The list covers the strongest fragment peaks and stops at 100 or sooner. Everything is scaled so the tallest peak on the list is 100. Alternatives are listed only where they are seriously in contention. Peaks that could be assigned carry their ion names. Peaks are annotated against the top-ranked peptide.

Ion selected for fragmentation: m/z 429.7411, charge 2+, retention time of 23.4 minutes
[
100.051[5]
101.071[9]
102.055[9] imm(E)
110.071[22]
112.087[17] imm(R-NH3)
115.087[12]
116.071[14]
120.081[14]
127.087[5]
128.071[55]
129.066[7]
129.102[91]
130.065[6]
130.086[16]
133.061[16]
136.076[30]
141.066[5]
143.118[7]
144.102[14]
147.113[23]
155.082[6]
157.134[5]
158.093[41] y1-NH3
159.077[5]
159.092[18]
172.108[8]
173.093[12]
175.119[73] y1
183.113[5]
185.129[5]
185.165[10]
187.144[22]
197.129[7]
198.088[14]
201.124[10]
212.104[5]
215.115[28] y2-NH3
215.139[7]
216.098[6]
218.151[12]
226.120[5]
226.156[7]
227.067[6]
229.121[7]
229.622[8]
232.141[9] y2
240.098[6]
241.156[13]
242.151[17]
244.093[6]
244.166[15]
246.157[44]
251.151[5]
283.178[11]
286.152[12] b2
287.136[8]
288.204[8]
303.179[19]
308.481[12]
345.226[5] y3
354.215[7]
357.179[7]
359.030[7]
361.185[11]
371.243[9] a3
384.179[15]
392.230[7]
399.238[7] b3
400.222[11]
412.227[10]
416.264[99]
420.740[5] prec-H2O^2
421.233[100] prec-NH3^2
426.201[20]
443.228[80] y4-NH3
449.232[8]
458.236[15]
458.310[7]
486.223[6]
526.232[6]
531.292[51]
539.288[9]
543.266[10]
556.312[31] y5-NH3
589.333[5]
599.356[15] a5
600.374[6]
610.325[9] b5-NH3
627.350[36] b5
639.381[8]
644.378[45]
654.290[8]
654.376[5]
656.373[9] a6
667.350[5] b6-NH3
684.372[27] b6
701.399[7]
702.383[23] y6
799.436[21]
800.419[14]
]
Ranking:
* RELDLGR - 90%
Modifications: none; Chemical formula: C35H63N13O12; Calculated mass: 857.4719 Da; Precursor error: -5.0 ppm; Cleavages seen: 6 of 6; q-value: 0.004; Stretches of unproven order: none

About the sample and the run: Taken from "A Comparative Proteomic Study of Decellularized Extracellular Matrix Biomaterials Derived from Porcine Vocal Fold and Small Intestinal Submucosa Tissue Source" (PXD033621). This one is from Sus scrofa. Conditions of this sample: material: vocal fold; treatment: decellularized. Digested with trypsin. Measurements were performed with Orbitrap Fusion as the instrument.